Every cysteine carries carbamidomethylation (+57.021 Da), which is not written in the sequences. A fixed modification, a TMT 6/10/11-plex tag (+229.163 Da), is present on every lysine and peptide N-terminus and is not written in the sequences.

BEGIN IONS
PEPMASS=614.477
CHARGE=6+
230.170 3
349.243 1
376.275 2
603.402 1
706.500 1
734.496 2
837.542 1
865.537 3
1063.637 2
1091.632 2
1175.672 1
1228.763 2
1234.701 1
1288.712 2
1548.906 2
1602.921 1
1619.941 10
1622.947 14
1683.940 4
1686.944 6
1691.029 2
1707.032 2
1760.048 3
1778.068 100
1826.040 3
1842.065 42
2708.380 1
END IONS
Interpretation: EGTCPEAPTDECKPVKWCALSHHER (prob. 60%)
Peak assignments: y18 = 2708.380; cleaved tag = 230.170

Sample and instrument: Organism: Homo sapiens. Recorded for this sample: material: esophageal biopsy; multiplexed: Barrett's esophagus, paired adjacent normal and non-Barrett's control biopsies. Proteolysis was carried out with trypsin. Data acquired on Q Exactive HF-X. The software merged each recognised isotope cluster into one peak at charge 1.